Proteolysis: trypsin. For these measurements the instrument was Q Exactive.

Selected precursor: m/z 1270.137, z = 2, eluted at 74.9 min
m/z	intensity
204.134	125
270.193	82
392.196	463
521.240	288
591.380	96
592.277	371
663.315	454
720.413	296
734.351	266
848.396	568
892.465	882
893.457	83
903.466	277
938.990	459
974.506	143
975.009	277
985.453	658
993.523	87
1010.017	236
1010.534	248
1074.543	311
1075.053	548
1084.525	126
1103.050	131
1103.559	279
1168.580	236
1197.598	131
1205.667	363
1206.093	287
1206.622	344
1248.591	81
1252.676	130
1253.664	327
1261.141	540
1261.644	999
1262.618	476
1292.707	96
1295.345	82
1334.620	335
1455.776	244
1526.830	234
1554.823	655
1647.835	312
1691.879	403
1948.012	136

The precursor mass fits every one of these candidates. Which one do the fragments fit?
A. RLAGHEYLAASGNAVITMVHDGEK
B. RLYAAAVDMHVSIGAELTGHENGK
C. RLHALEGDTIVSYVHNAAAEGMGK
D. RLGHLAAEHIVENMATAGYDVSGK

C fits best. How many b and y ions does each candidate match? 1 for A, 3 for B, 29 for C and 3 for D.

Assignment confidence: firm, 99%
Peaks accounted for: 204.134 y2 | 270.193 b2 | 392.196 y4 | 521.240 y5 | 591.380 b5 | 592.277 y6 | 663.315 y7 | 720.413 b6 | 734.351 y8 | 848.396 y9 | 892.465 b8 | 903.466 b16++ | 938.990 b17++ | 974.506 b18++ | 975.009 b18++ isotope | 985.453 y10 | 993.523 b9 | 1010.017 b19++ | 1074.543 b20++ | 1075.053 b20++ isotope | 1084.525 y11 | 1103.050 b21++ | 1103.559 b21++ isotope | 1168.580 b22++ | 1205.667 b11 | 1261.141 precursor-H2O++ | 1261.644 precursor-NH3++ | 1292.707 b12 | 1334.620 y13 | 1455.776 b13 | 1526.830 a14 | 1554.823 b14 | 1647.835 y16 | 1691.879 b15 | 1948.012 b18